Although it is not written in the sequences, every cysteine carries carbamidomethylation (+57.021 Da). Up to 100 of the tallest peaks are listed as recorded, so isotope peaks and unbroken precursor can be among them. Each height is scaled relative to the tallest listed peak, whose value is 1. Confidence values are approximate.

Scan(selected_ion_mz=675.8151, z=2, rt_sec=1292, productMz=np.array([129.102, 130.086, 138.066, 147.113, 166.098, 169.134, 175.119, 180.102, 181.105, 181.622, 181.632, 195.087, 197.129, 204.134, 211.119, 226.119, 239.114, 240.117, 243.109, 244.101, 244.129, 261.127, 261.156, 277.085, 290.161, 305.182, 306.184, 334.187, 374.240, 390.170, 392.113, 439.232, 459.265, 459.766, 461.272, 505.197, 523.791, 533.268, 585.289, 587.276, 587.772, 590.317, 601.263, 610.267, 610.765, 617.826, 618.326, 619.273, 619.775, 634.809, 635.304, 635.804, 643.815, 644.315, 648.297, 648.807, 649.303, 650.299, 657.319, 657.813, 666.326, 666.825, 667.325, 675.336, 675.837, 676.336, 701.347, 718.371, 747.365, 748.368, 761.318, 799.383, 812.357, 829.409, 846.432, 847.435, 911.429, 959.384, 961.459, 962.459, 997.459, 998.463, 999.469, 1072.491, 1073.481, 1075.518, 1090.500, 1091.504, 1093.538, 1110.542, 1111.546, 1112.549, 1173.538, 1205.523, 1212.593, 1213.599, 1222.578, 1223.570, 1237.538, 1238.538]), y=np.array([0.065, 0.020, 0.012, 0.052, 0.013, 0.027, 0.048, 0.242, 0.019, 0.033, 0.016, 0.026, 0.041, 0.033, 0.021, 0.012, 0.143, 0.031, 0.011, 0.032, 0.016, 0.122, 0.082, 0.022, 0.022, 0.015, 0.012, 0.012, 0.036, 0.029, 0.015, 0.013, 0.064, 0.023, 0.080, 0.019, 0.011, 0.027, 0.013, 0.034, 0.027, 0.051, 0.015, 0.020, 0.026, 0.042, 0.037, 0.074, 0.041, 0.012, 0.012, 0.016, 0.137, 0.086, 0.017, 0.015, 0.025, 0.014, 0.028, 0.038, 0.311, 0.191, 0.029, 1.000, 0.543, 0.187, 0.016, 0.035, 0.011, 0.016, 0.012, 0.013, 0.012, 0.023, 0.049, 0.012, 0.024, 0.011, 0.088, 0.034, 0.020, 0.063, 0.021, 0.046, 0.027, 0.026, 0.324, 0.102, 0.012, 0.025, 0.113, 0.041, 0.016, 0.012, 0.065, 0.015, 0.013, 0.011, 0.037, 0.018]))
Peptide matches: {"IM[+15.9949]EDQQESLNK": "99%"}
Mods: oxidation on M2
Molecular formula: C54H91N15O23S
Calculated monoisotopic mass: 1349.6133 Da
Precursor mass error: +1.7 ppm
Intensity explained: 33%
Backbone bonds with an ion: 10 of 10
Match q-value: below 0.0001
Source protein: Lupus La protein homolog (Ssb, G3GU92)
Measured neutral mass: 1349.616 Da
Order taken from the database: none
Labelled peaks: y1-H2O+ = 129.102; y1-NH3+ = 130.086; y1+ = 147.113; b2-CH4SO+ = 197.129; y2-NH3+ = 244.129; b2+ = 261.127; y2+ = 261.156; y3+ = 374.240; b3+ = 390.170; int(M[+15.9949]ED) = 392.113; y4+ = 461.272; b4+ = 505.197; y10-CH4SO++ = 587.276; y10-CH4SO++ iso1 = 587.772; y5+ = 590.317; y10-H2O++ = 610.267; y10-NH3++ = 610.765; y10++ = 619.273; y10++ iso1 = 619.775; precursor-CH4SO++ = 643.815; precursor-CH4SO++ iso1 = 644.315; y6-NH3+ = 701.347; y6+ = 718.371; b6+ = 761.318; y7-NH3+ = 829.409; y7+ = 846.432; y7+ iso1 = 847.435; b8-H2O+ = 959.384; y8+ = 961.459; y8+ iso1 = 962.459; y9-H2O+ = 1072.491; y9-NH3+ = 1073.481; y9+ = 1090.500; y9+ iso1 = 1091.504; y10-CH4SO+ = 1173.538; y10+ = 1237.538; y10+ iso1 = 1238.538
Probably co-isolated: HTLSYVDNNTGK (2+), giving y2+ = 204.134; b2+ = 239.114; y3+ = 305.182; b4+ = 439.232; y5+ = 533.268; y6+ = 648.297; y7+ = 747.365; y9+ = 997.459; y10+ = 1110.542

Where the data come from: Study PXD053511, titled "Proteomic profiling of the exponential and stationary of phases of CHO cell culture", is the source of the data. The sample material stems from Cricetulus griseus. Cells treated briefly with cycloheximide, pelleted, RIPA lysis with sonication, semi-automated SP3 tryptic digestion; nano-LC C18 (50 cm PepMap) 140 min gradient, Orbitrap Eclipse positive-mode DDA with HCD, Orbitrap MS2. Sample conditions: strain: CHO-K1GS (non-antibody producing); material: cell pellet; medium: CD FortiCHO with 4 mM L-glutamine; treatment: cycloheximide before harvest; dose: 100 µg/ml for 5 min; time: 96 h (exponential phase). Proteins were digested with trypsin. MS2 spectra: HCD, acquired on Orbitrap Eclipse.